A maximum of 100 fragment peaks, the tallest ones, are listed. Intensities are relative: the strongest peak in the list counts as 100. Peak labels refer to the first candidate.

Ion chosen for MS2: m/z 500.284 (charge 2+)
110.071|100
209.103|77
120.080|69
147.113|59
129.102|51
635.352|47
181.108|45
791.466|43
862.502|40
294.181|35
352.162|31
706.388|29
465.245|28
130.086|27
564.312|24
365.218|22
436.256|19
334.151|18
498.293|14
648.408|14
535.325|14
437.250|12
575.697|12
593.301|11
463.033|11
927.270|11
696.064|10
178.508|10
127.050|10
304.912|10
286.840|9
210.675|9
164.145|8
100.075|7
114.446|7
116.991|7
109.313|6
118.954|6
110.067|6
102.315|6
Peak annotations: 147.113 is y1 +K; 294.181 is y2 +F; 365.218 is y3 +A; 436.256 is y4 +A; 535.325 is y5 +V; 648.408 is y6 +I; 791.466 is y7 +E(me); 862.502 is y8 +A; 209.103 is b2 +HA; 352.162 is b3 +E(me); 465.245 is b4 +I; 564.312 is b5 +V; 635.352 is b6 +A; 706.388 is b7 +A; 129.102 is y1-18; 130.086 is y1-17; 334.151 is b3-18; 181.108 is a2; 437.250 is a4; 110.071 is immonium H; 120.080 is immonium F
Sequence: HAE(me)IVAAFK (probable, 90%)
PTMs: methylation on E3 | Calculated monoisotopic mass: 998.5549 Da | Backbone bonds with an ion: 8 of 8 | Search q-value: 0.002 | Protein: Beta-1,3-glucanase-like protein Glycoside hydrolase family 64 (Fjoh_4176, A5FC90) | Residues: 205-213 | Protein's organism: Flavobacterium johnsoniae | Residues the ladder does not order: none

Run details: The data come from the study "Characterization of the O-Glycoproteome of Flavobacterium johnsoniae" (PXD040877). In terms of species, the sample is from Flavobacterium johnsoniae UW101. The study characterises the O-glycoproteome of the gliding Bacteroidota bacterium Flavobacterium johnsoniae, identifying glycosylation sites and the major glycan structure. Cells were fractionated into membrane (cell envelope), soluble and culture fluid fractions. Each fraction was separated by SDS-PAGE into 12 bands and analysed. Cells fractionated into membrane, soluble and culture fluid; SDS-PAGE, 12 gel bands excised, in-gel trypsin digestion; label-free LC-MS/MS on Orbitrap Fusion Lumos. Sample conditions: strain: UW101; extract: SDS-PAGE gel bands, trypsin digest. The proteins underwent trypsin digestion. Instrument | Orbitrap Fusion Lumos.